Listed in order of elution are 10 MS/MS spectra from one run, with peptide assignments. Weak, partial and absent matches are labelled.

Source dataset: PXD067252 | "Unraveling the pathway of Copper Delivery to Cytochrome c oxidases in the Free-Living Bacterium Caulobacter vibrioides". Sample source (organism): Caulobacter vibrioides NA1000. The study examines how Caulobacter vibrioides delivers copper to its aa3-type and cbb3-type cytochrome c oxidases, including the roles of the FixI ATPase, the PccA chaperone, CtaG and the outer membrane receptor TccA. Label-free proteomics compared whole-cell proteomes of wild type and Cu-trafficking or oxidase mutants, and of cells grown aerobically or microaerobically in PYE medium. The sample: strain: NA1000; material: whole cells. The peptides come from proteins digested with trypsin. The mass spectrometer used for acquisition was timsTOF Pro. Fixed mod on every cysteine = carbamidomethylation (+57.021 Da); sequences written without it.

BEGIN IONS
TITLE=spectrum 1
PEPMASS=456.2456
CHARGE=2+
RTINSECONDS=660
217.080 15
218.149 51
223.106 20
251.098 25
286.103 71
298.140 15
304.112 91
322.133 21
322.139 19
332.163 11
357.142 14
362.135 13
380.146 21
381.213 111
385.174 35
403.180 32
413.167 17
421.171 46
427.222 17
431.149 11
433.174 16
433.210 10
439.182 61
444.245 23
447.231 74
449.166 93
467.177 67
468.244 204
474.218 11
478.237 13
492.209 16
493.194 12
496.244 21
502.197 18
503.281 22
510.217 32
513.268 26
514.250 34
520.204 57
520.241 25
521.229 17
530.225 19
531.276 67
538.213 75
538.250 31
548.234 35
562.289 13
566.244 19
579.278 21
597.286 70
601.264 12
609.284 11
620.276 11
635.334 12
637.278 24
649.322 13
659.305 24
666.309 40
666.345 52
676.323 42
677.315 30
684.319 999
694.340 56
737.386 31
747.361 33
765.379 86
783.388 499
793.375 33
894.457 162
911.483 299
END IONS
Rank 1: KVSESYAK (confidence 0.99)
Cleavages seen: 7 of 7 | Observed mass: 910.477 Da
What each peak is: 217.080 = int(SE) | 218.149 = y2 | 286.103 = int(SES-H2O) | 304.112 = int(SES) | 322.139 = int(SYA) | 362.135 = int(ESY-H2O) | 380.146 = int(ESY) | 381.213 = y3 | 403.180 = int(VSES) | 427.222 = b4-NH3 | 444.245 = b4 | 467.177 = int(SESY) | 468.244 = y4 | 503.281 = a5 | 513.268 = b5-H2O | 514.250 = b5-NH3 | 531.276 = b5 | 579.278 = y5-H2O | 597.286 = y5 | 666.309 = y6-H2O | 666.345 = a6 | 676.323 = b6-H2O | 677.315 = b6-NH3 | 684.319 = y6 | 694.340 = b6 | 737.386 = a7 | 747.361 = b7-H2O | 765.379 = b7 | 783.388 = y7 | 911.483 = precursor

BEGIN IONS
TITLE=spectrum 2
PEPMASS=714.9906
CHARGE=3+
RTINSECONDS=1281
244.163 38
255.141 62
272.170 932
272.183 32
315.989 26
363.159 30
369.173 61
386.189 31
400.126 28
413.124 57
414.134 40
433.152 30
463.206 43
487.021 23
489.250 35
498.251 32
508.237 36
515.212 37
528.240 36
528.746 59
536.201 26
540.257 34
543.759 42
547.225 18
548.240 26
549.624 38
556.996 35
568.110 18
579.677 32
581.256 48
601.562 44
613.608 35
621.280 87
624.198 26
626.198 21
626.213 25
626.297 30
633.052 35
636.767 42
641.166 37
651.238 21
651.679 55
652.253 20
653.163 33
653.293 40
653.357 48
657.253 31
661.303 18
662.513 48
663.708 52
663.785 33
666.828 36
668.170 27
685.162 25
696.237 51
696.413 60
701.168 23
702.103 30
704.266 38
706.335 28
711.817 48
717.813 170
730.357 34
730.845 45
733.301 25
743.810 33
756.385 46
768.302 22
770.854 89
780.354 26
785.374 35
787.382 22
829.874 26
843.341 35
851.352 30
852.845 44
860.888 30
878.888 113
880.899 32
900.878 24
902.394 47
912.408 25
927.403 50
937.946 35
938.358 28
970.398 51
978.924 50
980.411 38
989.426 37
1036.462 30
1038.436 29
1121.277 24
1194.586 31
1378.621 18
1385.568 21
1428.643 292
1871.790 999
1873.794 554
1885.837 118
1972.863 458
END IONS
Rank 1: AVSETDLADRYHTHCDPR (confidence 0.99)
Cleavages seen: 9 of 17 | Observed mass: 2141.950 Da
What each peak is: 255.141 = y2-NH3 | 272.170 = y2 | 369.173 = b4-H2O | 413.124 = int(HCD) | 433.152 = int(SETD) | 536.201 = int(HTHC) | 547.225 = y4 | 621.280 = y9^2+ | 768.302 = y6-NH3 | 770.854 = y12^2+ | 787.382 = b8 | 878.888 = b15^2+ | 927.403 = b16-H2O^2+ | 1036.462 = y17^2+ | 1871.790 = b16 | 1885.837 = y15 | 1972.863 = y16

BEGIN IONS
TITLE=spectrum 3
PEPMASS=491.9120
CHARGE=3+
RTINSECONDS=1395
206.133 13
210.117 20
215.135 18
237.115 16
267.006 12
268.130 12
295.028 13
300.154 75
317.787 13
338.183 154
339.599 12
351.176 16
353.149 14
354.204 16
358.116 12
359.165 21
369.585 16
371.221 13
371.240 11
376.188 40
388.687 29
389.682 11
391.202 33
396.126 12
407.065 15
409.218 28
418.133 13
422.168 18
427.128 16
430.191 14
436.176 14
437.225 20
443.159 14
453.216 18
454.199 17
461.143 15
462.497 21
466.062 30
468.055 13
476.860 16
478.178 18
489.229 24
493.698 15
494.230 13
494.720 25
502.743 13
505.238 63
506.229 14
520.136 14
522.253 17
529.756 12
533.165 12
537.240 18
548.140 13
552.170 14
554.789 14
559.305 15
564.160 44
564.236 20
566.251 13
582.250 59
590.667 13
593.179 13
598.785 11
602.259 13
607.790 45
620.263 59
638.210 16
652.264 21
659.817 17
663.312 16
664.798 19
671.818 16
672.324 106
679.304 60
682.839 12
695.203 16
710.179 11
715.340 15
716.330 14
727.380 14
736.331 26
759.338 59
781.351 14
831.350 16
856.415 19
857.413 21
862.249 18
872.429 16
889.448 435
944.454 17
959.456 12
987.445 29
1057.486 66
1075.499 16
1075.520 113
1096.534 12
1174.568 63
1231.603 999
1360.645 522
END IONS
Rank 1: IEGVADIRDESNR (confidence 0.99)
Cleavages seen: 10 of 12 | Observed mass: 1472.714 Da
What each peak is: 215.135 = a2 | 300.154 = b3 | 359.165 = y3-NH3 | 376.188 = y3 | 388.687 = y6^2+ | 494.230 = y8-NH3^2+ | 502.743 = y8^2+ | 505.238 = y4 | 529.756 = y9-NH3^2+ | 602.259 = y5-H2O | 607.790 = y11-NH3^2+ | 620.263 = y5 | 671.818 = y12-H2O^2+ | 672.324 = y12-NH3^2+ | 759.338 = y6-NH3 | 872.429 = y7-NH3 | 889.448 = y7 | 987.445 = y8-NH3 | 1057.486 = y9-H2O | 1075.520 = y9 | 1174.568 = y10 | 1231.603 = y11 | 1360.645 = y12

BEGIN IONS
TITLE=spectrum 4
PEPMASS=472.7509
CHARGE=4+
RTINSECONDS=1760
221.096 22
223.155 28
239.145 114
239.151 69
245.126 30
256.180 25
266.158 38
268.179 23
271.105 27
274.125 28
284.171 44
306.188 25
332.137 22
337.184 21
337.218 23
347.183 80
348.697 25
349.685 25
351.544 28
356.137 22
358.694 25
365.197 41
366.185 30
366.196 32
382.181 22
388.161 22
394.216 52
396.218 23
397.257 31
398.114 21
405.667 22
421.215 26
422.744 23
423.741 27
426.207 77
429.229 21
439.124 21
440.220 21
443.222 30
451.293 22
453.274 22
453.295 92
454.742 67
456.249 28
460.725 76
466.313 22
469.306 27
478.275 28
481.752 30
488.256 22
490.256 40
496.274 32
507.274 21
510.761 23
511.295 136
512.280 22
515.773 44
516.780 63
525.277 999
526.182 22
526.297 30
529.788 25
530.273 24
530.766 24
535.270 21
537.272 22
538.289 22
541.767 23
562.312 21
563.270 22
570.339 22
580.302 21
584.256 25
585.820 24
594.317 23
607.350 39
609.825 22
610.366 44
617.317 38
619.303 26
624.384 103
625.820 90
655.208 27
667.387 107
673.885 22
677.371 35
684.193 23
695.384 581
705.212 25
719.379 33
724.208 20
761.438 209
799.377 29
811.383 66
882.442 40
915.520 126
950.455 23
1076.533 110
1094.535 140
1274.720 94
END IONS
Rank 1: VRPGDLGVDAM(+15.99)HINLHK (confidence 0.99)
Cleavages seen: 12 of 16 | Observed mass: 1886.974 Da
What each peak is: 239.151 = b2-NH3 | 256.180 = b2 | 284.171 = y2 | 356.137 = int(AM(+15.99)H) | 397.257 = y3 | 422.744 = y7-CH4SO^2+ | 426.207 = int(RPGD) | 454.742 = y7^2+ | 478.275 = int(HINL) | 481.752 = b10-H2O^2+ | 490.256 = y8^2+ | 507.274 = b5-H2O | 511.295 = y4 | 525.277 = b5 | 607.350 = y5-NH3 | 617.317 = y11-NH3^2+ | 624.384 = y5 | 625.820 = y11^2+ | 667.387 = a7 | 677.371 = b7-H2O | 695.384 = b7 | 761.438 = y6 | 915.520 = y8-CH4SO | 1076.533 = y9-H2O | 1094.535 = y9

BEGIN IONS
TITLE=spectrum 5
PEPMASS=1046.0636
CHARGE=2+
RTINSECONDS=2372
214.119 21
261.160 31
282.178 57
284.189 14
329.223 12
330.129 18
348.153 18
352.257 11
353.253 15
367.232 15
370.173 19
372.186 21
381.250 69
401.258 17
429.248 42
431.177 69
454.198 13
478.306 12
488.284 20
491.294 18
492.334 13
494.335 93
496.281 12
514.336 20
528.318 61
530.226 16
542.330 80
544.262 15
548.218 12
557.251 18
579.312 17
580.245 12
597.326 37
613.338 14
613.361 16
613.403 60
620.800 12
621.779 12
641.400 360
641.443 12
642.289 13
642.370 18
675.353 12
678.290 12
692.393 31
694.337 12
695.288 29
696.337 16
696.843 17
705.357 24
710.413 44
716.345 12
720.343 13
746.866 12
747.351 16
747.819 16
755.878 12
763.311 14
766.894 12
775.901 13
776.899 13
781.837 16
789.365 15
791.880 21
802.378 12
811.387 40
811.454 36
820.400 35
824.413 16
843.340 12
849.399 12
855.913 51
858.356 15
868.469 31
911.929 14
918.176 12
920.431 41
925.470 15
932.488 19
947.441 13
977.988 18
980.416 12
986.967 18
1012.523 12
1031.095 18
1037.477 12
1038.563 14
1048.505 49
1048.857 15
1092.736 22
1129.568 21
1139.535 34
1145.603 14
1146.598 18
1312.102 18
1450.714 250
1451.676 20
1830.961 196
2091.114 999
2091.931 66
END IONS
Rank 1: IFPALVPITPEHASVEENK (confidence 0.90)
Cleavages seen: 7 of 18 | Observed mass: 2090.113 Da
What each peak is: 261.160 = b2 | 282.178 = int(PAL) | 372.186 = y3-H2O | 381.250 = int(PALV) | 429.248 = b4 | 514.336 = a5 | 542.330 = b5 | 613.403 = a6 | 620.800 = y11^2+ | 641.400 = b6 | 1139.535 = y10 | 1450.714 = y13 | 1830.961 = b17 | 2091.114 = precursor

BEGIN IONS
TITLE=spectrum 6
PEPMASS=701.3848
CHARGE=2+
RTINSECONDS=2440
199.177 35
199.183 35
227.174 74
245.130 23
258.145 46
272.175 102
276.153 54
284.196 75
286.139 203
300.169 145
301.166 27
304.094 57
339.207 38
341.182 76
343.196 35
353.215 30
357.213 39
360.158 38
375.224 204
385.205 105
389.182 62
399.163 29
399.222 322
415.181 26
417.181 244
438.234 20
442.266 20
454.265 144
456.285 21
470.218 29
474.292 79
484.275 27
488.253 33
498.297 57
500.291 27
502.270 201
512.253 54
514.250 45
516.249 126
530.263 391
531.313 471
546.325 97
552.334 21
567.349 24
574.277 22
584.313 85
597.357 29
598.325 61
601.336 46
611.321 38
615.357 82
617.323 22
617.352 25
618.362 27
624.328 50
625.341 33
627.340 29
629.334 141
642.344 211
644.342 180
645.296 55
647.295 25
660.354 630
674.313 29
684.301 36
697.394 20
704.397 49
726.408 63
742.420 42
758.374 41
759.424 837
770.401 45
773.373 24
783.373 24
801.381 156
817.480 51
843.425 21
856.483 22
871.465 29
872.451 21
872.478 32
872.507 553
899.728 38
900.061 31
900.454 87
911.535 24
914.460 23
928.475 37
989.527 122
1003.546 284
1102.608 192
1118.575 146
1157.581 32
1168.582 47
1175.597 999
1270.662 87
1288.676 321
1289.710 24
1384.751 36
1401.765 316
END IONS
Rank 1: ILGDMLVEGVVEK (confidence 0.99)
Cleavages seen: 11 of 12 | Observed mass: 1400.755 Da
What each peak is: 199.183 = a2 | 227.174 = b2 | 245.130 = int(ML) | 258.145 = y2-H2O | 276.153 = y2 | 284.196 = b3 | 286.139 = int(LGD) | 304.094 = int(GDM) | 357.213 = y3-H2O | 360.158 = int(DML) | 375.224 = y3 | 385.205 = int(VEGV) | 399.222 = b4 | 417.181 = int(LGDM) | 456.285 = y4-H2O | 474.292 = y4 | 502.270 = a5 | 512.253 = b5-H2O | 530.263 = b5 | 531.313 = y5 | 625.341 = b6-H2O | 642.344 = y6-H2O | 660.354 = y6 | 742.420 = b7 | 759.424 = y7 | 871.465 = b8 | 872.507 = y8 | 928.475 = b9 | 1003.546 = y9 | 1118.575 = y10 | 1157.581 = y11-H2O | 1175.597 = y11 | 1270.662 = y12-H2O | 1288.676 = y12 | 1401.765 = precursor

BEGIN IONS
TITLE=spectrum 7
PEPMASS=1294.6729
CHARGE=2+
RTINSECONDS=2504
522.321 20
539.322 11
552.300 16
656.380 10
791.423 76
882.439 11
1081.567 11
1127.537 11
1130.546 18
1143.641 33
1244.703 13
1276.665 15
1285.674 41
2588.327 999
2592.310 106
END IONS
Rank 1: VLASGSSADGDVALTTPALAPGDYVLK (confidence 0.60)
Observed mass: 2587.331 Da
What each peak is: 522.321 = y4 | 791.423 = y7 | 1130.546 = b13 | 1143.641 = y11 | 1244.703 = y12 | 1285.674 = precursor-H2O^2+

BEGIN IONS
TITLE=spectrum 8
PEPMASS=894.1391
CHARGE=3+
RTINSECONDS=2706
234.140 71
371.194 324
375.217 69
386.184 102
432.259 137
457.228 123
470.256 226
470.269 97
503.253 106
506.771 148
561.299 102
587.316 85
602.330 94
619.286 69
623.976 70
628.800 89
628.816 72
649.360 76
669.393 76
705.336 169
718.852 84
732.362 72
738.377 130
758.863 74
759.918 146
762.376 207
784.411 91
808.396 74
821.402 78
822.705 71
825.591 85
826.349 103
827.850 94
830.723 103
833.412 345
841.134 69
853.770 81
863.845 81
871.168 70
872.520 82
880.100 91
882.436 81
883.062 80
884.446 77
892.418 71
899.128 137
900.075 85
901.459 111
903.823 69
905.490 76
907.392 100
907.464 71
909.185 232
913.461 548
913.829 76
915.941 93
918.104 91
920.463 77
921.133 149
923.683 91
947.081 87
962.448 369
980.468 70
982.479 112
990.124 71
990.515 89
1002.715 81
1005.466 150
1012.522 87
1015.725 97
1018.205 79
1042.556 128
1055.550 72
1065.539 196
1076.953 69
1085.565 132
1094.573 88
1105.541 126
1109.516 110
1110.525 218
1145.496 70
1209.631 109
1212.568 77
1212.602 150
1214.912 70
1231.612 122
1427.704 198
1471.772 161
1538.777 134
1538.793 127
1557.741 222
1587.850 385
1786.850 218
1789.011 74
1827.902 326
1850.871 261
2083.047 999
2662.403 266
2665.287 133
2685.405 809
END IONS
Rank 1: GLEAVKPGATLGDIGHAIQSYVEAQR (confidence 0.90)
Cleavages seen: 8 of 25 | Observed mass: 2679.395 Da
What each peak is: 371.194 = b4 | 470.256 = b5 | 503.253 = y4 | 602.330 = y5 | 920.463 = y17-H2O^2+ | 980.468 = y8 | 1209.631 = b13 | 1471.772 = y13 | 1587.850 = b17 | 2083.047 = y20
Apparently also in the isolation window: TFHIGGTAQVAEQSFFEASNEGTVR (3+), giving 386.184 = b3 | 561.299 = y5 | 762.376 = y7 | 833.412 = y8 | 962.448 = y9 | 1012.522 = b10 | 1109.516 = y10 | 1212.602 = b12 | 1850.871 = b17

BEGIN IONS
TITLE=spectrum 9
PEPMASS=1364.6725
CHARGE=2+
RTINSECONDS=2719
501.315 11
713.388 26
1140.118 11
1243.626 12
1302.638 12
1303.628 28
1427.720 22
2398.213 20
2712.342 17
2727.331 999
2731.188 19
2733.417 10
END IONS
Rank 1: GWSPQINTGAAVMIPDDYVPDLNVR (confidence 0.60)
Observed mass: 2727.330 Da
What each peak is: 501.315 = y4 | 713.388 = y6 | 1302.638 = y11 | 2398.213 = y22

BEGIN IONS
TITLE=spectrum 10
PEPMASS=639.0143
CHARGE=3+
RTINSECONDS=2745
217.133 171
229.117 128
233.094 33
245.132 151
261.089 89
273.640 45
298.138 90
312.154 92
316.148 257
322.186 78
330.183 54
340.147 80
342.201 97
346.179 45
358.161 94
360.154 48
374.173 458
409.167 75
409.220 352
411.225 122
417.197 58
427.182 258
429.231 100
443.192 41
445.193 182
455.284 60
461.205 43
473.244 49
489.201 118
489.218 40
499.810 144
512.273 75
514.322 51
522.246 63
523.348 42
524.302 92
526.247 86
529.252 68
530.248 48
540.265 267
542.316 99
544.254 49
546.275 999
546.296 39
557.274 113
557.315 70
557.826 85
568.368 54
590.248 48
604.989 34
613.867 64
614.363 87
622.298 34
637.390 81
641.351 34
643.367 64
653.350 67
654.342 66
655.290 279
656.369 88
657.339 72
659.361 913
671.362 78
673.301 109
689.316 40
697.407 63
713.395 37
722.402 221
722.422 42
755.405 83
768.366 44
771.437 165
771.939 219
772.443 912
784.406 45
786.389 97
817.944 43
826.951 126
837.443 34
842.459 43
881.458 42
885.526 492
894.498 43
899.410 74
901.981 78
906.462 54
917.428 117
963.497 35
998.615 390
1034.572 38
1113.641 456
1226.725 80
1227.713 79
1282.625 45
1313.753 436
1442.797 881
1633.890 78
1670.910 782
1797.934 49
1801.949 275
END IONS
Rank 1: LMEVESIDLLLIHSFR (confidence 0.99)
Cleavages seen: 14 of 15 | Observed mass: 1914.021 Da
What each peak is: 217.133 = a2 | 229.117 = int(EV) | 233.094 = int(ME-CO) | 245.132 = b2 | 261.089 = int(ME) | 273.640 = y4^2+ | 298.138 = int(VES-H2O) | 316.148 = int(VES) | 322.186 = y2 | 330.183 = y5^2+ | 340.147 = int(EVE-H2O) | 342.201 = int(IDL) | 346.179 = a3 | 358.161 = int(EVE) | 374.173 = b3 | 409.220 = y3 | 429.231 = int(VESI) | 445.193 = int(EVES) | 455.284 = int(IDLL) | 473.244 = b4 | 489.201 = int(MEVE) | 499.810 = y8^2+ | 529.252 = y4-NH3 | 546.275 = y4 | 613.867 = y10^2+ | 641.351 = y5-H2O | 659.361 = y5 | 689.316 = b6 | 713.395 = y12-NH3^2+ | 771.437 = y13^2+ | 771.939 = y13^2+ 13C | 772.443 = y6 | 826.951 = y14-H2O^2+ | 885.526 = y7 | 899.410 = b8-H2O | 917.428 = b8 | 998.615 = y8 | 1113.641 = y9 | 1226.725 = y10 | 1313.753 = y11 | 1442.797 = y12 | 1670.910 = y14 | 1801.949 = y15